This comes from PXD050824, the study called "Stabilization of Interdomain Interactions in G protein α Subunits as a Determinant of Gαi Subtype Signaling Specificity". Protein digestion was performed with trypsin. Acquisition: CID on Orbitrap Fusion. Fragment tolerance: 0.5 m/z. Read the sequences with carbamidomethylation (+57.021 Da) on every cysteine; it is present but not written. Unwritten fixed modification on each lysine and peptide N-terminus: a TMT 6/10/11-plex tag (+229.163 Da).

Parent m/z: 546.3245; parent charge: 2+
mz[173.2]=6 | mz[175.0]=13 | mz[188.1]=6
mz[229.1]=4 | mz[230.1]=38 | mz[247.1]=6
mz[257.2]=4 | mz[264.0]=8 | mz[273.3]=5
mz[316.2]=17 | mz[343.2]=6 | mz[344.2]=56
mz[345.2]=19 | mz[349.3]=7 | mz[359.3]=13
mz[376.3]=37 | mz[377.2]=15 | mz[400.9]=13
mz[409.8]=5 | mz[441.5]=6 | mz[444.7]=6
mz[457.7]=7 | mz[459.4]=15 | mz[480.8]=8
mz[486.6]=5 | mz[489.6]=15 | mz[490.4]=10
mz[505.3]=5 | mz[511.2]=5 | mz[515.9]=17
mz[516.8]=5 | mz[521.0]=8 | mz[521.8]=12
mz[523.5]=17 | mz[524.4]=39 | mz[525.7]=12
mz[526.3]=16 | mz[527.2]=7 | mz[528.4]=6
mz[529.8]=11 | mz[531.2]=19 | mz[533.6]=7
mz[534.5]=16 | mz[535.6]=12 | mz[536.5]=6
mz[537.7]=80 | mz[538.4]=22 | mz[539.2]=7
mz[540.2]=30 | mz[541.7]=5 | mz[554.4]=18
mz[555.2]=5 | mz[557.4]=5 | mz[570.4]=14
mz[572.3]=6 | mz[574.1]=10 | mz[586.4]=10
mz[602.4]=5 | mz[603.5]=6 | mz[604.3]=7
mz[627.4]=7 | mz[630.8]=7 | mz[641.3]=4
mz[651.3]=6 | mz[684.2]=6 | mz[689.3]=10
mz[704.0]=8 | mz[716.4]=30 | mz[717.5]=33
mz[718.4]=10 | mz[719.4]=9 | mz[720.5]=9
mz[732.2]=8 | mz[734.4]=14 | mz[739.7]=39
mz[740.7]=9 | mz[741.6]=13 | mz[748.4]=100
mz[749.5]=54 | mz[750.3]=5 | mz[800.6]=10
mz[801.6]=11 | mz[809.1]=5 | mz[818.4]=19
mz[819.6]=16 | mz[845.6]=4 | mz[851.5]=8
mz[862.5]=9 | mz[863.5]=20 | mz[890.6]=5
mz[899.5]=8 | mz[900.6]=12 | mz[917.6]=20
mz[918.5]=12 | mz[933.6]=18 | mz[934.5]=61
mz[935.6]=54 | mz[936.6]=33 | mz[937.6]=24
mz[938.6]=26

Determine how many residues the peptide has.
7 residues long.

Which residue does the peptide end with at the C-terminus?
Arginine (R).

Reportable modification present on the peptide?
Nope.

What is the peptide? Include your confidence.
{"NPIYTVR": "98%"}

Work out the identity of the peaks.
ion	m/z
y1	175.0
y2-NH3	257.2
a1	316.2
b1	344.2
a3	526.3
p-H2O(2+)	537.7
y4	538.4
y4 isotope	539.2
b3	554.4
b3 isotope	555.2
b4	717.5
b4 isotope	718.4
y6	748.4
y6 isotope	749.5
b5	818.4
b6-H2O	899.5
b6-NH3	900.6
b6	917.6
b6 isotope	918.5

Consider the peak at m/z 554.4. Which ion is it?
m/z 554.4: b3, the first 3 residues (NPI), charge 1+.

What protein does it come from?
Disks large homolog 5 (DLG5, Q8TDM6), residues 1194 to 1200.